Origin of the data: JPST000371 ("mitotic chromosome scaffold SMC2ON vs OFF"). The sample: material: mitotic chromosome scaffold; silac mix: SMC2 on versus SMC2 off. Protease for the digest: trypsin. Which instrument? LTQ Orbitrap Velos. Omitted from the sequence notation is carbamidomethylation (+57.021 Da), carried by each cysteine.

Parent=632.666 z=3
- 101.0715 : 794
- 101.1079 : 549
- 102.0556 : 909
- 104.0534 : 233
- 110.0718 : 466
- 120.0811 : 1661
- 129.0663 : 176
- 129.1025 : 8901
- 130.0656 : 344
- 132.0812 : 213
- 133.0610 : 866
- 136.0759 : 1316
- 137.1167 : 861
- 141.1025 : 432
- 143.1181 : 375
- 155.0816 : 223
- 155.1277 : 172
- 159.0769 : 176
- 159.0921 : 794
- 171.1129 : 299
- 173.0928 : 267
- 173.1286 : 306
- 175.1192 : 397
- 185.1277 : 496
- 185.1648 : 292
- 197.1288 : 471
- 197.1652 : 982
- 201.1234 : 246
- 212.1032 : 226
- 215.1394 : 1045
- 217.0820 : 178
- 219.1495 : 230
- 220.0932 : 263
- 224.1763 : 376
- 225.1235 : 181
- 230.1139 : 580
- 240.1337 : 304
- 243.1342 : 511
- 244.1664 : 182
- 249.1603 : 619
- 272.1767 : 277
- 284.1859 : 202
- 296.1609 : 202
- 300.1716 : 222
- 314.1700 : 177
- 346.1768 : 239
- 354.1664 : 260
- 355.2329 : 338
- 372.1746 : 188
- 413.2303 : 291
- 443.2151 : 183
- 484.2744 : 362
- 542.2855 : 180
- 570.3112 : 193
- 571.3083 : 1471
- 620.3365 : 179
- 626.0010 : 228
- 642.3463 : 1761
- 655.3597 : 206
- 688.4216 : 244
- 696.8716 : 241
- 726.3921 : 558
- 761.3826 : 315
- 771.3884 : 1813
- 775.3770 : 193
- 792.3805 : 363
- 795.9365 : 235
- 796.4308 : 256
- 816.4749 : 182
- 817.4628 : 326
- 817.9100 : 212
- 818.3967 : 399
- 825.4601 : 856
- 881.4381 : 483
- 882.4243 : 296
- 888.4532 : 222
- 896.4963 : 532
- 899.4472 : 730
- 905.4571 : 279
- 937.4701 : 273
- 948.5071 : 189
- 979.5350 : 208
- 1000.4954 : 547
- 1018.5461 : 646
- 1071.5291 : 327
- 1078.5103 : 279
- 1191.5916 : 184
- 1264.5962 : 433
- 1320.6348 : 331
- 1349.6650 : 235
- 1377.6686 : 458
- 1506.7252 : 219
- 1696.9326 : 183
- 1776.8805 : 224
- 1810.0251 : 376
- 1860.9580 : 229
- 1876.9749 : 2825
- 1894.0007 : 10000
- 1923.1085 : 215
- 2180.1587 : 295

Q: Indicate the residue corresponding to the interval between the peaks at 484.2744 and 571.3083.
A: The gap equals 87.0339 and corresponds to serine (S), which has a residue mass of 87.0320.

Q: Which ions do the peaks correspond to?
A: y1 +R(+10) (185.1277), y3 +VA (355.2329), y4 +E (484.2744), y5 +S (571.3083), y6 +A (642.3463), y7 +E (771.3884), y8 +Q (899.4472), y9 +T (1000.4954), y10 +A (1071.5291), b2 +FK(+8) (284.1859), b3 +E (413.2303), b5 +LE (655.3597), b6 +A (726.3921), b7 +V (825.4601), b8 +A (896.4963), y8-H2O (881.4381), y8-NH3 (882.4243), b9-H2O (979.5350), internal LEA-H2O (296.1609), internal LEA (314.1700), internal ELE-H2O (354.1664), internal ELE (372.1746), internal ELEA (443.2151), immonium Q (101.0715), immonium E (102.0556), immonium F (120.0811)

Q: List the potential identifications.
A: FK(+8)ELEAVATQEASEVAR(+10), 0.99

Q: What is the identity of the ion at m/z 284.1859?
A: The identity of the m/z 284.1859 peak is b2: the first 2 residues (FK), charge 1+.

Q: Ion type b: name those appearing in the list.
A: b2, b3, b5, b6, b7 and b8.